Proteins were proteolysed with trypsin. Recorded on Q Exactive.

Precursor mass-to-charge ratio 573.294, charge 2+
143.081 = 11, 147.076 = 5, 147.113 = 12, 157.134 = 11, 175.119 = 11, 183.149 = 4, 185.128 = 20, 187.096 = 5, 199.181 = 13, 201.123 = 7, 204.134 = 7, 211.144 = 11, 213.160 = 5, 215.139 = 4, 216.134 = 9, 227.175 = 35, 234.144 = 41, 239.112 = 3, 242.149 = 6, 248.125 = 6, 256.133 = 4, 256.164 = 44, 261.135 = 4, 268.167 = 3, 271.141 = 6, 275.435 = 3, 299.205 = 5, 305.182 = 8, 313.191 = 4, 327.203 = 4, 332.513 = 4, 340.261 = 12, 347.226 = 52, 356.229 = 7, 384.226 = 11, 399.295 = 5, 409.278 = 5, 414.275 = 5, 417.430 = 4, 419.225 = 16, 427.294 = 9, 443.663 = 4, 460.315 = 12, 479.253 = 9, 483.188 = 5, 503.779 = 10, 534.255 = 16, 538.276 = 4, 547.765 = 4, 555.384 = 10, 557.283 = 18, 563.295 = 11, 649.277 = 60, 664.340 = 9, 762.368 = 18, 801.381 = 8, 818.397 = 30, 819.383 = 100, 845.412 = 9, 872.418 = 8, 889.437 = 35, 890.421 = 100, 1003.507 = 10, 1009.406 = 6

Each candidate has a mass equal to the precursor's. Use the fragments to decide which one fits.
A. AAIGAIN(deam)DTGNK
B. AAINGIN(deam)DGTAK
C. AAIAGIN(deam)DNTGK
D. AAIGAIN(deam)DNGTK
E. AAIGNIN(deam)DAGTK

Pick C, AAIAGIN(deam)DNTGK.

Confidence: confident, 99%
Fragment matches:
- b2, 143.081
- y1, 147.113
- internal AI-CO, 157.134
- internal AI, 185.128
- y2, 204.134
- internal IAG, 242.149
- b3, 256.164
- y3, 305.182
- b4, 327.203
- a5, 356.229
- b5, 384.226
- y4, 419.225
- y5, 534.255
- y6, 649.277
- y7, 762.368
- y8-H2O, 801.381
- y8, 819.383
- y9-H2O, 872.418
- y9, 890.421
- y10, 1003.507